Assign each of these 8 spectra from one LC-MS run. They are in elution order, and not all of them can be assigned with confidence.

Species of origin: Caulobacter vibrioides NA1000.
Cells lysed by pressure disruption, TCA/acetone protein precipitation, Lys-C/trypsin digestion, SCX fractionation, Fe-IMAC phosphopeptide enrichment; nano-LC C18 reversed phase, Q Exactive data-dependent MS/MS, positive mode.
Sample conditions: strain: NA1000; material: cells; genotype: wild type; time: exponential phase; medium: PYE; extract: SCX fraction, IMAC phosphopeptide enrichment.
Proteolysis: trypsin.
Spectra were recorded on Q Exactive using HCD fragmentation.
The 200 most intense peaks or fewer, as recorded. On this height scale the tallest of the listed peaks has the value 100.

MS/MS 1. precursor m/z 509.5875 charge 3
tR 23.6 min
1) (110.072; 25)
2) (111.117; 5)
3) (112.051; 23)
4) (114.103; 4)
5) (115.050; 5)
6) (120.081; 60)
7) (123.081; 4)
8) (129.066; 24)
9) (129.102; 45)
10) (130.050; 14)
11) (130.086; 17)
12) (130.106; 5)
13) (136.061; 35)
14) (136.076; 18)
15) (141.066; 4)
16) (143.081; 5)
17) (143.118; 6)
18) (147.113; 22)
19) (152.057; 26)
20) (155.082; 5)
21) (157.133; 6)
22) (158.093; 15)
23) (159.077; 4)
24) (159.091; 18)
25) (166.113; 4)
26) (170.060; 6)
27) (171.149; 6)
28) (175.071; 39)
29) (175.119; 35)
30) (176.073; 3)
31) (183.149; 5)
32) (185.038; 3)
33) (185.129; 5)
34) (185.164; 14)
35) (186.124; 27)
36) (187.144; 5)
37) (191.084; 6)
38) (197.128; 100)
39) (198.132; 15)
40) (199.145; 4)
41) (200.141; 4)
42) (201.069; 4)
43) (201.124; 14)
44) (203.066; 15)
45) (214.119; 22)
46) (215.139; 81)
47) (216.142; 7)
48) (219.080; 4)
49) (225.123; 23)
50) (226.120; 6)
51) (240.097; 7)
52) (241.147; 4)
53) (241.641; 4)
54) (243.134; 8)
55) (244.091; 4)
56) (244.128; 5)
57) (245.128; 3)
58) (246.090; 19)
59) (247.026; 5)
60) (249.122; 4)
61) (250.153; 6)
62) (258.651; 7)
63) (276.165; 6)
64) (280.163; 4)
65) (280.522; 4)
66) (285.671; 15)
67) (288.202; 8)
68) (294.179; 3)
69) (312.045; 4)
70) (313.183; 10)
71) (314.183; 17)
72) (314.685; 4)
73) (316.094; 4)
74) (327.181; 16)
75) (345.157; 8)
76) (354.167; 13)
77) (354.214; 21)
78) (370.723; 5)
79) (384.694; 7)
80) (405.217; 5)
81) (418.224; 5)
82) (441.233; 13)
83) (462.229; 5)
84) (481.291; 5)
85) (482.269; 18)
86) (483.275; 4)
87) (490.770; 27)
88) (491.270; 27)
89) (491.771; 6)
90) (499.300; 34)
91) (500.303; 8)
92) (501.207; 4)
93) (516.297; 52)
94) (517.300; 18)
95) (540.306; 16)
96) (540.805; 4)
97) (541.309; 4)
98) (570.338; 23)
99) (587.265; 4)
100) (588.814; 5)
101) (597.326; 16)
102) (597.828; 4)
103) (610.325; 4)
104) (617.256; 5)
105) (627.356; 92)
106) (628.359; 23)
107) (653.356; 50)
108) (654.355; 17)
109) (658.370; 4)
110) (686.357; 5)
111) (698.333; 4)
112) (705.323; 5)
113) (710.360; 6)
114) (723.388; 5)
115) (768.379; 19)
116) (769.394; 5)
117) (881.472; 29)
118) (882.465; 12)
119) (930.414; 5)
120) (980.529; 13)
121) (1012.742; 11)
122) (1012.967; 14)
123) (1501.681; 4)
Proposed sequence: DSMNVVLDHPMIR
Reliability: high
Molecular formula: C64H107N19O20S2
Bond coverage: 10 of 12
Marked peaks:
110.07 → Imm-H
158.09 → y1-NH3
175.07 → a2
175.12 → y1
176.07 → a2 isotope
203.07 → b2
258.65 → y4++
288.20 → y2
316.09 → b3-H2O
327.18 → y5++
345.16 → internal MNV
384.69 → y6++
441.23 → y7++
490.77 → y8++
491.27 → y8++ isotope
491.77 → y8++ 2nd isotope
516.30 → y4
517.30 → y4 isotope
540.31 → y9++
540.81 → y9++ isotope
541.31 → y9++ 2nd isotope
588.81 → y10-NH3++
597.33 → y10++
597.83 → y10++ isotope
653.36 → y5
654.36 → y5 isotope
768.38 → y6
881.47 → y7
980.53 → y8

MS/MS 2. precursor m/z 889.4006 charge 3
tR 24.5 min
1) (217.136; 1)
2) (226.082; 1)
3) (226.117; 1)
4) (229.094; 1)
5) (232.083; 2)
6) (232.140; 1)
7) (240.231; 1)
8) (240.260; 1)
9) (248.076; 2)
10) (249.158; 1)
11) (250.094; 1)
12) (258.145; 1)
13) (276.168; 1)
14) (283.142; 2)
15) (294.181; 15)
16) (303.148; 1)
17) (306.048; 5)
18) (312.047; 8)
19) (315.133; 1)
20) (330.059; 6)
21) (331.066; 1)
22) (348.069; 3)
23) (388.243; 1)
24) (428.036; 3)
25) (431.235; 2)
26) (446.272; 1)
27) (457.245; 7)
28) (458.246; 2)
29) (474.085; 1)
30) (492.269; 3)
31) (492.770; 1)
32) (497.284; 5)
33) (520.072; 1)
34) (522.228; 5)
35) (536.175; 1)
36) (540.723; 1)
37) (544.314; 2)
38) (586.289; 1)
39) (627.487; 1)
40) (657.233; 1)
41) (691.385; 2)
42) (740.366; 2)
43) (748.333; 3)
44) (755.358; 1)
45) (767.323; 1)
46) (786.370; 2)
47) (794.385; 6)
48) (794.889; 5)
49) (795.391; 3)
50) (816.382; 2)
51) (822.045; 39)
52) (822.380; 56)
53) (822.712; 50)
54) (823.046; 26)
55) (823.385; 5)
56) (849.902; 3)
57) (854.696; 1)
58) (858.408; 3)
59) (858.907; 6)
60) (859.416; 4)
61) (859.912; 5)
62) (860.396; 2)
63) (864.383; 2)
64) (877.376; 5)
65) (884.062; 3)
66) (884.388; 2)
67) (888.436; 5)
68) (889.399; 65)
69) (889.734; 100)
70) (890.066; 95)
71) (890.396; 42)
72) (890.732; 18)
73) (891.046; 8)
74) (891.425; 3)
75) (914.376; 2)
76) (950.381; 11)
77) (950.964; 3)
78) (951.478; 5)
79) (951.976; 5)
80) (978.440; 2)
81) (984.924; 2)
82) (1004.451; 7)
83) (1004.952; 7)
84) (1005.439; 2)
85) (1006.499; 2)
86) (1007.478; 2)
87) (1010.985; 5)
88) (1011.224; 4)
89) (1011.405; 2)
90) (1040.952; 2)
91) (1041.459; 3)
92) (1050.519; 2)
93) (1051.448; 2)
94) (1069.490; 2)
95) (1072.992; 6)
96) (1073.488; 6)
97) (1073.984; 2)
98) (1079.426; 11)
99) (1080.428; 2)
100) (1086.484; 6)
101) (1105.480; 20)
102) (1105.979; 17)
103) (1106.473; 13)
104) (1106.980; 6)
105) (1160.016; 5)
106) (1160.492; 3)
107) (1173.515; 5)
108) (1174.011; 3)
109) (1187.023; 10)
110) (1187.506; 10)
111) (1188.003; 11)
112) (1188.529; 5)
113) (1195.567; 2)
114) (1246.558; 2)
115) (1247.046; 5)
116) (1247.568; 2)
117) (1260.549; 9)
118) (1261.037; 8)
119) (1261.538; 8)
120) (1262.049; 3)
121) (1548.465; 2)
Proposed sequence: SDYRPSEDEPFMNDRQLEYFK
Reliability: fairly high
Molecular formula: C117H168N30O40S
Bond coverage: 9 of 20
Marked peaks:
276.17 → y2-H2O
294.18 → y2
457.25 → y3
458.25 → y3 isotope
492.27 → y7++
492.77 → y7++ isotope
522.23 → b4
586.29 → y4
794.39 → y12++
794.89 → y12++ isotope
795.39 → y12++ 2nd isotope
822.05 → y19+++
822.38 → y19+++ isotope
822.71 → y19+++ 2nd isotope
823.05 → y19+++ 3rd isotope
849.90 → y13-H2O++
858.91 → y13++
859.42 → y13++ isotope
859.91 → y13++ 2nd isotope
889.40 → parent+++
889.73 → parent+++ isotope
890.07 → parent+++ 2nd isotope
890.40 → parent+++ 3rd isotope
950.38 → b8
1040.95 → b17++
1041.46 → b17++ isotope
1072.99 → y17++
1073.49 → y17++ isotope
1073.98 → y17++ 2nd isotope
1079.43 → b9
1080.43 → b9 isotope
1105.48 → b18++
1105.98 → b18++ isotope
1106.47 → b18++ 2nd isotope
1106.98 → b18++ 3rd isotope
1187.02 → b19++
1195.57 → y9-NH3
1260.55 → b20++

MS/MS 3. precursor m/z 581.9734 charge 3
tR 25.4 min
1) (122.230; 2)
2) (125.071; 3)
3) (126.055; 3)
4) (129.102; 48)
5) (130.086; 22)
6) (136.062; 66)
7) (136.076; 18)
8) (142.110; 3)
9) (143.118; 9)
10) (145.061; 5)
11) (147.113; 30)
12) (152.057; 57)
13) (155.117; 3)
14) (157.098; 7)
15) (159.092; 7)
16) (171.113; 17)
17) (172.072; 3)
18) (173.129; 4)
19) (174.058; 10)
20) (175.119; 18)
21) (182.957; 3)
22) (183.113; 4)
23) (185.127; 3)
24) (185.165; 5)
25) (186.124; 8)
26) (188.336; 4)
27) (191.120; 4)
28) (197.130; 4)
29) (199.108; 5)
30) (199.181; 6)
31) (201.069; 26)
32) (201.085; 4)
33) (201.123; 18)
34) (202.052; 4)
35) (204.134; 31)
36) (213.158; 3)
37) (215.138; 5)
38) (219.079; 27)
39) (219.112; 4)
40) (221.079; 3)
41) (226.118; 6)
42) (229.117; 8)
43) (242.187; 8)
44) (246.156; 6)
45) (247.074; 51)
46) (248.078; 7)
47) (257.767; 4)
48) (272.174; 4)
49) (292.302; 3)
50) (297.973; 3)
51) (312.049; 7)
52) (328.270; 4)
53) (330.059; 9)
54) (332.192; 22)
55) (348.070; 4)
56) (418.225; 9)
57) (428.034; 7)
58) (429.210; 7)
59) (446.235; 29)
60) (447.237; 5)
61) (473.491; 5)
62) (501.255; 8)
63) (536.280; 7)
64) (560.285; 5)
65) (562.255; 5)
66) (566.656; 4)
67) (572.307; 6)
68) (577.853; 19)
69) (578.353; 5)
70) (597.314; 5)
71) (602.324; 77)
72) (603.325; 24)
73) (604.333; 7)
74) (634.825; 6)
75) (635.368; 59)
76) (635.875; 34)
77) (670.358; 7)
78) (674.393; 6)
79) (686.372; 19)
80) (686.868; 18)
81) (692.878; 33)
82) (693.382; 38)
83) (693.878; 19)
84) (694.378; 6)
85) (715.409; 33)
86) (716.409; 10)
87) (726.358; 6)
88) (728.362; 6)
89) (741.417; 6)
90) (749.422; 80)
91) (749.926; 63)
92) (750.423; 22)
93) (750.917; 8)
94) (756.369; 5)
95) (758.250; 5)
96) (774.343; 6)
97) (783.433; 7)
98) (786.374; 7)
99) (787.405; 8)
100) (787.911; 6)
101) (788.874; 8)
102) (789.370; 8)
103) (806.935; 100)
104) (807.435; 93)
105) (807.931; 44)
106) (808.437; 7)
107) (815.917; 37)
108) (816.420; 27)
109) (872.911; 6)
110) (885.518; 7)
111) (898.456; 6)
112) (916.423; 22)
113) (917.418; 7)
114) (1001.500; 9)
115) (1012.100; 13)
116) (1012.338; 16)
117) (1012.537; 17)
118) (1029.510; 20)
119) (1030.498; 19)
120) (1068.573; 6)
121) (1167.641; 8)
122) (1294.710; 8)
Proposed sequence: MDLDDRIGLLGVNGAGK
Reliability: high
Molecular formula: C73H126N22O25S
Bond coverage: 13 of 16
Marked peaks:
129.10 → y1-H2O
130.09 → y1-NH3
143.12 → internal IG-CO
147.11 → y1
157.10 → internal GV
171.11 → internal IG
172.07 → internal NG
186.12 → y2-H2O
201.12 → internal DL-CO
204.13 → y2
219.08 → a2
229.12 → internal DL
247.07 → b2
248.08 → b2 isotope
332.19 → y4
429.21 → y5-NH3
446.24 → y5
447.24 → y5 isotope
577.85 → y12++
578.35 → y12++ isotope
602.32 → y7
603.33 → y7 isotope
604.33 → y7 2nd isotope
635.37 → y13++
635.88 → y13++ isotope
692.88 → y14++
693.38 → y14++ isotope
693.88 → y14++ 2nd isotope
694.38 → y14++ 3rd isotope
715.41 → y8
716.41 → y8 isotope
749.42 → y15++
749.93 → y15++ isotope
750.42 → y15++ 2nd isotope
806.94 → y16++
807.44 → y16++ isotope
807.93 → y16++ 2nd isotope
808.44 → y16++ 3rd isotope
885.52 → y10
916.42 → b8
1029.51 → b9

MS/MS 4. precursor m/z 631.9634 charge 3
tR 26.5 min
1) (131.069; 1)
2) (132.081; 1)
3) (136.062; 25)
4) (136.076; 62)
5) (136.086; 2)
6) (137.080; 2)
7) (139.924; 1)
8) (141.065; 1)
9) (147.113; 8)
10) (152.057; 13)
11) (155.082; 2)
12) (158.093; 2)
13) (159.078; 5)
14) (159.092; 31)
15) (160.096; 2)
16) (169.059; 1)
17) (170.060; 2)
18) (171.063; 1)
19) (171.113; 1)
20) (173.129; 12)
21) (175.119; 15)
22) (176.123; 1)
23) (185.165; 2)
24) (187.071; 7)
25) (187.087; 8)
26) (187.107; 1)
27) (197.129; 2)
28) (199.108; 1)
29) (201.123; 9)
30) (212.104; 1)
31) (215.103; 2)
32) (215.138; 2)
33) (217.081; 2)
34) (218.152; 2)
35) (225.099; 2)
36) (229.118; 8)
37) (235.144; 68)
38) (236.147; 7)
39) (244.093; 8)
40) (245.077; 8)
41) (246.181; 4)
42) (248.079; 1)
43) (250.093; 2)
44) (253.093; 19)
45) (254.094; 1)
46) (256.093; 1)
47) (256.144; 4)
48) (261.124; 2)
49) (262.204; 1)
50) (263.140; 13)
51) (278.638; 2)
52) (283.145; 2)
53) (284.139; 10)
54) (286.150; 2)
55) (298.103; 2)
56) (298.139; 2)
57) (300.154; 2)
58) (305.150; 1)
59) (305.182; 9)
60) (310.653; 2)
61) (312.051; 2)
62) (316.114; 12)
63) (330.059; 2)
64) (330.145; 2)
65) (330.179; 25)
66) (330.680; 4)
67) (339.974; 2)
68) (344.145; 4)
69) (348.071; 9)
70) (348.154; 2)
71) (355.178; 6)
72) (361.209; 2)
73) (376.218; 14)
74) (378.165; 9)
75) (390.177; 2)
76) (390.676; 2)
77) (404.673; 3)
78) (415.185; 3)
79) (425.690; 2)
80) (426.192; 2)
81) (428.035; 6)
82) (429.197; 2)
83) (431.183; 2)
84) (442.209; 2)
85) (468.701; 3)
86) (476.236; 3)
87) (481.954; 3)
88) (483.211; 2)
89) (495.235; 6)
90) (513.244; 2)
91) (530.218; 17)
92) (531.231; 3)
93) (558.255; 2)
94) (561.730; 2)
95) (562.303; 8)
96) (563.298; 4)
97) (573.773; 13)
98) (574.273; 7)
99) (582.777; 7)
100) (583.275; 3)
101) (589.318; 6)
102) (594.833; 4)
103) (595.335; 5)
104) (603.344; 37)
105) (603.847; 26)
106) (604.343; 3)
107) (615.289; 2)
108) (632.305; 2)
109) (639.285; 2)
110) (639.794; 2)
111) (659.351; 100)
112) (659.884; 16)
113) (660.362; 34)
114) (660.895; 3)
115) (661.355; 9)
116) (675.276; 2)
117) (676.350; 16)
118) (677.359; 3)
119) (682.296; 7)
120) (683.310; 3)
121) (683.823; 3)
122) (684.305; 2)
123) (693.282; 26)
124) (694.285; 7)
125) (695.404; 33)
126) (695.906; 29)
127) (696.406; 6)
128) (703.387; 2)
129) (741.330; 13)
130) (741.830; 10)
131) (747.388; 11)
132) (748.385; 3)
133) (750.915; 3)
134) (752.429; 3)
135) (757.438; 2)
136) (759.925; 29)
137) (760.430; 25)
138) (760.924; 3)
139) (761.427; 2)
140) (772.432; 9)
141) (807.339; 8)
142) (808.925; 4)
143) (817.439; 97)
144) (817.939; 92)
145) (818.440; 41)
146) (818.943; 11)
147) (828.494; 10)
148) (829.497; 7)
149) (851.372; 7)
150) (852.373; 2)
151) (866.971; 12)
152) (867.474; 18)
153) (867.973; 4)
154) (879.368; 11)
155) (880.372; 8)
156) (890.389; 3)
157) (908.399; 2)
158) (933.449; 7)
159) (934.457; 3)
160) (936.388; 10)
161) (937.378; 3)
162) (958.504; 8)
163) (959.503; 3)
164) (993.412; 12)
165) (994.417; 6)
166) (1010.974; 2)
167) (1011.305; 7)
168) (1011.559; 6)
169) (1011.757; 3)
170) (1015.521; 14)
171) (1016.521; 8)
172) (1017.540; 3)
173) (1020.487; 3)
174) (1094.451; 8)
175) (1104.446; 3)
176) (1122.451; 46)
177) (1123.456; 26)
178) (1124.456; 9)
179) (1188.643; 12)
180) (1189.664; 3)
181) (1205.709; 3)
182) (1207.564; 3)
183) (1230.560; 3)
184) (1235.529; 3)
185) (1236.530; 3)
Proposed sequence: EREDYWGGEIPWASAK
Reliability: high
Molecular formula: C86H120N22O27
Bond coverage: 14 of 15
Marked peaks:
136.08 → Imm-Y
137.08 → Imm-Y isotope
147.11 → y1
159.09 → Imm-W
160.10 → Imm-W isotope
201.12 → y2-NH3
218.15 → y2
244.09 → internal GGE
286.15 → b2
300.15 → internal GEI
305.18 → y3
330.18 → y6++
330.68 → y6++ isotope
355.18 → internal PWA
376.22 → y4
415.19 → b3
431.18 → b6-H2O++
442.21 → internal PWAS
468.70 → b7++
513.24 → internal PWASA
530.22 → b4
561.73 → b9++
562.30 → y5
659.35 → y6
675.28 → b5-H2O
693.28 → b5
694.29 → b5 isotope
772.43 → y7
851.37 → a6
852.37 → a6 isotope
879.37 → b6
880.37 → b6 isotope
936.39 → b7
958.50 → y9
959.50 → y9 isotope
993.41 → b8
994.42 → b8 isotope
1015.52 → y10
1016.52 → y10 isotope
1094.45 → a9
1104.45 → b9-H2O
1122.45 → b9
1123.46 → b9 isotope
1124.46 → b9 2nd isotope
1235.53 → b10
1236.53 → b10 isotope
Probable co-eluting peptide: DHPYGHTVIGSMADLDAASLDDVK (4+), giving y2 246.18, b2 253.09, y3 361.21, y4 476.24, y5 589.32, y6 676.35, y7 747.39, y9 933.45, b9 1020.49

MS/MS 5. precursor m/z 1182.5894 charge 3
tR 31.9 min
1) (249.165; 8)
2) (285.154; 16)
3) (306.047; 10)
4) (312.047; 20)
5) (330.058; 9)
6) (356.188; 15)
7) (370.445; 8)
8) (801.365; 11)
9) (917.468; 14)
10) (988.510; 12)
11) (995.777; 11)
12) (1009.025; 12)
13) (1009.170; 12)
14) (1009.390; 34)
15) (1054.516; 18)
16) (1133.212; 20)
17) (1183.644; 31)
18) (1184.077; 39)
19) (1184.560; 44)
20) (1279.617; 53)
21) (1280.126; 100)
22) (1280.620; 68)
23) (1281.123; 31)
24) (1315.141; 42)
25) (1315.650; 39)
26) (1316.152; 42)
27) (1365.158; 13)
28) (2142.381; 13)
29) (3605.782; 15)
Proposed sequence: ANVALSDFVAPIGQGADYVGGFAVTAGHGEDEIVAK
Reliability: low
Marked peaks:
285.15 → b3
356.19 → b4
801.37 → b8-NH3
917.47 → b9
988.51 → b10
1054.52 → y10
1279.62 → y26++
1280.13 → y26++ isotope
1280.62 → y26++ 2nd isotope
1281.12 → y26++ 3rd isotope
1315.14 → y27++
1315.65 → y27++ isotope
1316.15 → y27++ 2nd isotope

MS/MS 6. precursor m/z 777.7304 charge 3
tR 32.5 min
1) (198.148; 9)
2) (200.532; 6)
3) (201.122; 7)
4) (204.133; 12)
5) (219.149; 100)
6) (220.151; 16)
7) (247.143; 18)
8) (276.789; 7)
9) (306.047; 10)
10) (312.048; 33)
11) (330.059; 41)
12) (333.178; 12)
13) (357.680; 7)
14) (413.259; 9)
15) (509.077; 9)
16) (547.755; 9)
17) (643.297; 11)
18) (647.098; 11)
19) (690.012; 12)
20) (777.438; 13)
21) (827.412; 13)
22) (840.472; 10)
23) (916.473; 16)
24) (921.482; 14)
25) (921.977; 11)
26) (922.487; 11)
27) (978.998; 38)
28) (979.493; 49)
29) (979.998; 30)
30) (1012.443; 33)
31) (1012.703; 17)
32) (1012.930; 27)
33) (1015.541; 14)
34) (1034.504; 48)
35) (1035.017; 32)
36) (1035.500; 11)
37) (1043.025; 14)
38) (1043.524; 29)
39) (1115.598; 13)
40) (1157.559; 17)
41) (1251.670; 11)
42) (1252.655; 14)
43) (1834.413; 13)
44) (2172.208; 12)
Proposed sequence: FVQDGFSWLHVVDLNGAIEGK
Reliability: fairly high
Molecular formula: C108H159N27O31
Bond coverage: 8 of 20
Marked peaks:
204.13 → y2
219.15 → a2
220.15 → a2 isotope
247.14 → b2
333.18 → y3
916.47 → y9
921.48 → y17++
921.98 → y17++ isotope
922.49 → y17++ 2nd isotope
979.00 → y18++
979.49 → y18++ isotope
980.00 → y18++ 2nd isotope
1015.54 → y10
1034.50 → y19-NH3++
1043.03 → y19++
1043.52 → y19++ isotope
1251.67 → y12

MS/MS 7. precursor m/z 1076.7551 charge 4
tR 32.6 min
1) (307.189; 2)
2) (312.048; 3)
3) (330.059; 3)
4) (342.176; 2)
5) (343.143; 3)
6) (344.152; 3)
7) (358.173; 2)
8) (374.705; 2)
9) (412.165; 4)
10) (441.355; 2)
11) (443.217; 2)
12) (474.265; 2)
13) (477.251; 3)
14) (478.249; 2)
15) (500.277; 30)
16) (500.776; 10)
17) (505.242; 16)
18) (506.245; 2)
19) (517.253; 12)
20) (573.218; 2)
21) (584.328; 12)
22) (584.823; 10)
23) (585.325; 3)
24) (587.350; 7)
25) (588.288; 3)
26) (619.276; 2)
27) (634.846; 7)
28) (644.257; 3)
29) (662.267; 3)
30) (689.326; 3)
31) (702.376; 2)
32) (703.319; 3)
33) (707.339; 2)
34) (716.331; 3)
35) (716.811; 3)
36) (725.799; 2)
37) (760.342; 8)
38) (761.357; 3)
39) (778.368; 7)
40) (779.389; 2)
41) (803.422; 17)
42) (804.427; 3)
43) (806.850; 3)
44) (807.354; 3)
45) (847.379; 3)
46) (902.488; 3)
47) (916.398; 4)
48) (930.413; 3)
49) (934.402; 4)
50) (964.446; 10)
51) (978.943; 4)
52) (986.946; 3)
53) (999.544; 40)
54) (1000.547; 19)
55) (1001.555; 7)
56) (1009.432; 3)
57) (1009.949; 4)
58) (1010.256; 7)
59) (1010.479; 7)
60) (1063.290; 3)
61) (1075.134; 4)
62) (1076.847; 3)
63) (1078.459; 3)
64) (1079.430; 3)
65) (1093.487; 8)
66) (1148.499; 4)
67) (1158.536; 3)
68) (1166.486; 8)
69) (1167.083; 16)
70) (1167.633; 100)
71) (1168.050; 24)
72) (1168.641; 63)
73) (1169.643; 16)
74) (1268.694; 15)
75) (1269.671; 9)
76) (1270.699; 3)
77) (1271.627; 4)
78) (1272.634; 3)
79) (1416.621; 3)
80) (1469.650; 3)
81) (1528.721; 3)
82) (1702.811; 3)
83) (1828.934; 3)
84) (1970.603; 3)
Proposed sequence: VTGGQTYAWEADSTYVQNPPYFPNMSMTPAPVTDIVEAR
Reliability: fairly high
Molecular formula: C192H283N47O62S2
Bond coverage: 14 of 38
Marked peaks:
342.18 → internal VQN
343.14 → internal PNM
344.15 → internal TGGQ
358.17 → y3-NH3
443.22 → b5
474.27 → y4
500.28 → y9++
500.78 → y9++ isotope
505.24 → internal YVQN
506.25 → internal YVQN isotope
584.33 → y11++
587.35 → y5
634.85 → y12++
689.33 → b7-H2O
702.38 → y6
707.34 → b7
761.36 → b8-NH3
778.37 → b8
803.42 → y7
804.43 → y7 isotope
902.49 → y8
964.45 → b9
999.54 → y9
1000.55 → y9 isotope
1001.56 → y9 2nd isotope
1093.49 → b10
1158.54 → y21-NH3++
1167.08 → y21++
1167.63 → y11
1168.64 → y11 isotope
1169.64 → y11 2nd isotope
1268.69 → y12

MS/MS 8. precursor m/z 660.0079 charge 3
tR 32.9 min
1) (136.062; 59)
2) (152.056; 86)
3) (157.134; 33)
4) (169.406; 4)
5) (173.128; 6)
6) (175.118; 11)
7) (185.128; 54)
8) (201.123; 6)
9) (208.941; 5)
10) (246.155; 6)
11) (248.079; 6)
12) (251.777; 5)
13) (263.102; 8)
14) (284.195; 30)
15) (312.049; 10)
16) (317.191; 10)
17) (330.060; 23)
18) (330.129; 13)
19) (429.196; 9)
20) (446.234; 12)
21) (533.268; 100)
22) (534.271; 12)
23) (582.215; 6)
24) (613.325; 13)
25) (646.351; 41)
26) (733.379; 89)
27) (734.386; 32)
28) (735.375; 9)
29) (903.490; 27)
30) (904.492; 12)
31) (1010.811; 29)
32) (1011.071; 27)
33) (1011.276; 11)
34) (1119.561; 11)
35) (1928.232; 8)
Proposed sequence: ALVVDDVFDTGLSLSEAAR
Reliability: high
Molecular formula: C86H140N22O31
Bond coverage: 12 of 18
Marked peaks:
157.13 → a2
173.13 → internal LS-CO
175.12 → y1
185.13 → b2
201.12 → internal LS
246.16 → y2
263.10 → internal FD
284.20 → b3
317.19 → y3
330.13 → internal VDD
429.20 → internal VVDD
446.23 → y4
533.27 → y5
534.27 → y5 isotope
613.33 → b6
646.35 → y6
733.38 → y7
734.39 → y7 isotope
903.49 → y9
904.49 → y9 isotope
1119.56 → y11